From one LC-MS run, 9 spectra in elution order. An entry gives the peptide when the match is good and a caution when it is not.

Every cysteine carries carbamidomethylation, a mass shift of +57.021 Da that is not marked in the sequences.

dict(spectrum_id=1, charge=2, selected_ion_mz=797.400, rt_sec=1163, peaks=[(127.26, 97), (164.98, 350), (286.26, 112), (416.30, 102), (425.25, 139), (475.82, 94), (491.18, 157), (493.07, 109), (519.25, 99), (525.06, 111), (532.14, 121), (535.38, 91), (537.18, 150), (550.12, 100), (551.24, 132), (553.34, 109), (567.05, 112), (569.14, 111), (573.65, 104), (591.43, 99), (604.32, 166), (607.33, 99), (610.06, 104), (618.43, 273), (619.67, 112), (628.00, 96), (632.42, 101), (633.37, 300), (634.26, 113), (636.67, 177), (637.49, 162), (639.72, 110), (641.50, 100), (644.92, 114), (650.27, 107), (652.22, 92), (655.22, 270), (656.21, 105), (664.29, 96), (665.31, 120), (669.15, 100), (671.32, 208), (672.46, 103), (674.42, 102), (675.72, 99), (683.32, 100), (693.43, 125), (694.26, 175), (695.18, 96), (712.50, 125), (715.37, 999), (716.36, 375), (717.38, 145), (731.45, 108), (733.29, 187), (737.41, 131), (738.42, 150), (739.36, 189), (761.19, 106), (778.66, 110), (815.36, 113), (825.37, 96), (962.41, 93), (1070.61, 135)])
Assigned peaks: -
Plausible peptides: unidentified

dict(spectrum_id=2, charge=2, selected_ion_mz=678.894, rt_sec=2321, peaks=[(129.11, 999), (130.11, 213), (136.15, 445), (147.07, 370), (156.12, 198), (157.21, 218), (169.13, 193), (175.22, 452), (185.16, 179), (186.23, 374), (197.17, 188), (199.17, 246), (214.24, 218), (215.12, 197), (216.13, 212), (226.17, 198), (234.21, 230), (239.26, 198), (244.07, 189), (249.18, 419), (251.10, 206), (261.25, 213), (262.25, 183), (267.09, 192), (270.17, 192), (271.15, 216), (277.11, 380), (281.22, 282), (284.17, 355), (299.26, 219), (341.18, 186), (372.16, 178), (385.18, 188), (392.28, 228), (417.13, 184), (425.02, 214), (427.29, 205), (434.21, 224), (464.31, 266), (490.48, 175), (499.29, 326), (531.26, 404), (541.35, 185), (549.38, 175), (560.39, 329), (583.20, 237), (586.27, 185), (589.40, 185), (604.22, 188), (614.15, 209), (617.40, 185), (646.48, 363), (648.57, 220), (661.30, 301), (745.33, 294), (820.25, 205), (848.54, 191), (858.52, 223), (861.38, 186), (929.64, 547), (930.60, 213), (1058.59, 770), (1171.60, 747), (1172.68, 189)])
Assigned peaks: -
Plausible peptides: not identified

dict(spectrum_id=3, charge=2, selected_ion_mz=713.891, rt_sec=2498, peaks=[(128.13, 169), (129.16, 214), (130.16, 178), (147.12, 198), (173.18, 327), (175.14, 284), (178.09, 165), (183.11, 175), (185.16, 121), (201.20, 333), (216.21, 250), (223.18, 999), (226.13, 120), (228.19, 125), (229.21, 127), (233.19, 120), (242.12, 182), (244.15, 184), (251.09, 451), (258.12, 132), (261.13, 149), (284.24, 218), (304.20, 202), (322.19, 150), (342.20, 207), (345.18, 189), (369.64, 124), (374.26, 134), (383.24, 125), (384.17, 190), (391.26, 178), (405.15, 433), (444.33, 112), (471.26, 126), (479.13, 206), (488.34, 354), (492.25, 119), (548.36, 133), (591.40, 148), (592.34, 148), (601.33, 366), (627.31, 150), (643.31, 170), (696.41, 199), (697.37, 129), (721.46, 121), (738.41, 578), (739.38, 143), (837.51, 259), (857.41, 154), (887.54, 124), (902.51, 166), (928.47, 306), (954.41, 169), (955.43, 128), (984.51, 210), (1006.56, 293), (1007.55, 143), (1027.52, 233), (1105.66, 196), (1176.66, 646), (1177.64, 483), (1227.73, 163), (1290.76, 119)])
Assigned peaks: 175.14 (y1 +R), 383.24 (y7²⁺), 1006.56 (y9 +LQ), 1105.66 (y10 +V), 1176.66 (y11 +A), 251.09 (b2 +HI), 322.19 (b3 +A), 228.19 (y2-H2O), 233.19 (b2-H2O), 304.20 (b3-H2O), 223.18 (a2), 1007.55 (y9+i), 1177.64 (y11+i)
Plausible peptides: {"HIAVLQAEVYGAR": "about even", "AYSPAHPFRRPK": "less likely"}
Another sequence also explains some of the peaks.

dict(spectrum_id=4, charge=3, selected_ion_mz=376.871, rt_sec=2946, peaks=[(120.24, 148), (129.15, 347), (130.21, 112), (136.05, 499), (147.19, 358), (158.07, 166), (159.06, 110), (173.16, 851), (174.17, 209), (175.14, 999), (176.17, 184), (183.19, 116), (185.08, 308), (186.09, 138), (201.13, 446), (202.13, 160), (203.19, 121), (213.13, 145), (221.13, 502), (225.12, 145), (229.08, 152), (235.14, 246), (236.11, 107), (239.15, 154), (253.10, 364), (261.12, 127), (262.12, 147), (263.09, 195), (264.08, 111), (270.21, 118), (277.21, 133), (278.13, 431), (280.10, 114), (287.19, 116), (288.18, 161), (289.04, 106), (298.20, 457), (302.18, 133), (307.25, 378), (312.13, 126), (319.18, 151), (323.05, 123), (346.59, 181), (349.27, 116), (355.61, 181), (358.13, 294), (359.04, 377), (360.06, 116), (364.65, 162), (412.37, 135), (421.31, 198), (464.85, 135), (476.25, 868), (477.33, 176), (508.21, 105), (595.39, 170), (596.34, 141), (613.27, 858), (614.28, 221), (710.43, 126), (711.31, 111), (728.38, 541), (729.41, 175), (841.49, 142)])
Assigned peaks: 175.14 (y1 +R), 278.13 (b2 +NY), 710.43 (b5 +YRI), 355.61 (b5²⁺), 412.37 (b6²⁺ +L), 158.07 (y1-NH3), 288.18 (y2-H2O), 261.12 (b2-NH3), 136.05 (imm(Y))
Plausible peptides: {"NYYRILMR": "about even"}

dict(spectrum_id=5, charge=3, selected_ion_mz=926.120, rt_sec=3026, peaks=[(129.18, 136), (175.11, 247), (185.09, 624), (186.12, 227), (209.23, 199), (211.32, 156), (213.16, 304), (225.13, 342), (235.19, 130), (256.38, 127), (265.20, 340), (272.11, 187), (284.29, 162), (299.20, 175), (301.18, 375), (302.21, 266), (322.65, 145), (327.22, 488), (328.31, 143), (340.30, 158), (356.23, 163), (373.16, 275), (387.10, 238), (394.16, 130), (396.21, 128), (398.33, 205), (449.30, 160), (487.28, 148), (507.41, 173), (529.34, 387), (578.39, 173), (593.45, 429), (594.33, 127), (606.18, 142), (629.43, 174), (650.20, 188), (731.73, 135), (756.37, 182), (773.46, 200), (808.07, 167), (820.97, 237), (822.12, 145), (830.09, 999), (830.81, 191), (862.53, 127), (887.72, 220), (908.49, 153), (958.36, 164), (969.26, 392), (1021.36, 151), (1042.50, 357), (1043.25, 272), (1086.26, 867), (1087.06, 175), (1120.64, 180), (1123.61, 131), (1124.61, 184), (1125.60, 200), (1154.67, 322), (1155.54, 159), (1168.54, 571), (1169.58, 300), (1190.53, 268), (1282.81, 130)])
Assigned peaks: -
Plausible peptides: no confident match

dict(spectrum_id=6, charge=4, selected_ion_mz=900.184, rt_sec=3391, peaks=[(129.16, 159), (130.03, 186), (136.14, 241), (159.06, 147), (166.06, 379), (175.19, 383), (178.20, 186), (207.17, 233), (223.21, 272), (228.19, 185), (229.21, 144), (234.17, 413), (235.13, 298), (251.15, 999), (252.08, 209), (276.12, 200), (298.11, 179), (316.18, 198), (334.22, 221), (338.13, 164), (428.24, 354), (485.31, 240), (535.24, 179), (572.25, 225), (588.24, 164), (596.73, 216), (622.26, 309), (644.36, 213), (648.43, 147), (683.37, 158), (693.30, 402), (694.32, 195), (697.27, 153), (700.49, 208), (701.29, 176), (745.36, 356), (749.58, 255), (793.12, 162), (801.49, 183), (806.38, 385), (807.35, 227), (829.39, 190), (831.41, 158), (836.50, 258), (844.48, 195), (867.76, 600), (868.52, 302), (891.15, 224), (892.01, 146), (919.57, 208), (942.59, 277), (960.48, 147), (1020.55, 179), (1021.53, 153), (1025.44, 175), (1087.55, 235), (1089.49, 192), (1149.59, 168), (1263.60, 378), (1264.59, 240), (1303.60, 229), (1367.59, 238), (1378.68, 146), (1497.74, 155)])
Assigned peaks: -
Plausible peptides: no reliable match

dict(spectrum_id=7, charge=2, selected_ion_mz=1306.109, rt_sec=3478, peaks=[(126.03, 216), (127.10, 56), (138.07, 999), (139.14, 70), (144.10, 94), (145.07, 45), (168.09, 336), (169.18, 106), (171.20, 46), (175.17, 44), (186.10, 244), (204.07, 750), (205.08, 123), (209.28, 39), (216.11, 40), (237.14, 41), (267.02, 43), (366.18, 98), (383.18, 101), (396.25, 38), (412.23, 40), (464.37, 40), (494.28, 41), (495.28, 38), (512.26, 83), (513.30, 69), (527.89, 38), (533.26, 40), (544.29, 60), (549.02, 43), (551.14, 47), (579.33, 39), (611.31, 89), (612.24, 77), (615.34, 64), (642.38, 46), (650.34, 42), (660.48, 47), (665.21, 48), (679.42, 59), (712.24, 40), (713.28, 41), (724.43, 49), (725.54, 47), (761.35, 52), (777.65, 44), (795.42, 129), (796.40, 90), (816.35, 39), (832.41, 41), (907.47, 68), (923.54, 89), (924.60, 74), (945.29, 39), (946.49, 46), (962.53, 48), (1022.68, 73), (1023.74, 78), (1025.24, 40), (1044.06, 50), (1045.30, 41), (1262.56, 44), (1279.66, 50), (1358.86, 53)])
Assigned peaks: -
Plausible peptides: no peptide assigned

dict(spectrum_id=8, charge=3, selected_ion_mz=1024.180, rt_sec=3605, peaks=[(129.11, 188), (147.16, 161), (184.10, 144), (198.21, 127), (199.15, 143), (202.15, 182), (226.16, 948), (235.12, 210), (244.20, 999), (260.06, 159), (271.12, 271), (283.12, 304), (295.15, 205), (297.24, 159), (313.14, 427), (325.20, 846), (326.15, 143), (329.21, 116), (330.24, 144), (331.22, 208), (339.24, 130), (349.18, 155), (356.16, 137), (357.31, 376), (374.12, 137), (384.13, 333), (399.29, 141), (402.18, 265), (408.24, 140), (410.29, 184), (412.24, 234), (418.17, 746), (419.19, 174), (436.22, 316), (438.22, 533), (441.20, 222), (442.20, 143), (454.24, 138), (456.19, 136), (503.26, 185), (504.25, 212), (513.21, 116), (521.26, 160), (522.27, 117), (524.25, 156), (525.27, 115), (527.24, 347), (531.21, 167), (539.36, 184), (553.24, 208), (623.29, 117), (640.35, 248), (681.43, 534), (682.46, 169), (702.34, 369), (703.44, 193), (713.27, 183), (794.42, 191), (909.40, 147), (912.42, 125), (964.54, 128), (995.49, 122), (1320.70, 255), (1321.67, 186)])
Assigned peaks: 147.16 (y1 +K), 244.20 (y2 +P), 357.31 (y3 +I), 456.19 (y4 +V), 681.43 (y6 +PQ), 794.42 (y7 +L), 1320.70 (y12), 235.12 (b2 +FS), 349.18 (b3 +N), 436.22 (b4 +S), 129.11 (y1-H2O), 226.16 (y2-H2O), 339.24 (y3-H2O), 418.17 (b4-H2O), 531.21 (b5-H2O), 408.24 (a4), 521.26 (a5), 682.46 (y6+i), 1321.67 (y12+i)
Plausible peptides: {"FSNSIPQSQTGNSETATPTNVDLPQVIPK": "highly likely"}
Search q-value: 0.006 | Source protein: 28S rRNA (cytosine(4447)-C(5))-methyltransferase (NOP2, P46087) | Position in protein: 587-615 | Organism: Homo sapiens | Residues the ladder does not order: F1-S2, I5-T17, P18-D22, P24-Q25

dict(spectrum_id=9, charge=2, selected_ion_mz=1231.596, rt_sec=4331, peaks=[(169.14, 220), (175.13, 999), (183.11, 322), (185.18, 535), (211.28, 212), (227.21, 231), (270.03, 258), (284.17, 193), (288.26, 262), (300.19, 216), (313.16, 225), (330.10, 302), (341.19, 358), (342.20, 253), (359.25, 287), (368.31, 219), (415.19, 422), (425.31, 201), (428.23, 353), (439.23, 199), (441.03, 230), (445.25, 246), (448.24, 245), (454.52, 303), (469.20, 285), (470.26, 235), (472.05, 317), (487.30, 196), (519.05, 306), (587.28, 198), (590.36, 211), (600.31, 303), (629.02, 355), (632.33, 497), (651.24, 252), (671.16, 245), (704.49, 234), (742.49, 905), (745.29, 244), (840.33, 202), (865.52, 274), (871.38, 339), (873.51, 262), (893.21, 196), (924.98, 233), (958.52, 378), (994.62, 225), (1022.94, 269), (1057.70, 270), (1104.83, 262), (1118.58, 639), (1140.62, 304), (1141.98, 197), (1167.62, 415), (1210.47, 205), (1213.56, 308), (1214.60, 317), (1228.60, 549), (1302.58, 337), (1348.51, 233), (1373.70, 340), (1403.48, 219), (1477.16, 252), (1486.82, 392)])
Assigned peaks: -
Plausible peptides: none found

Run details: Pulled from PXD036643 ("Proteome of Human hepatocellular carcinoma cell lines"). The sample material stems from Homo sapiens. Sample details: run type: fraction series; strain: HCCLM3; material: cultured cells; health: hepatocellular carcinoma; medium: DMEM with 10% fetal bovine serum; extract: whole-cell lysate tryptic peptides, high-pH reversed-phase fractionated; fraction: 5. Digest: trypsin. MS2 spectra: HCD, acquired on Q Exactive HF. Low-resolution MS/MS; allow 0.5 m/z on fragment masses.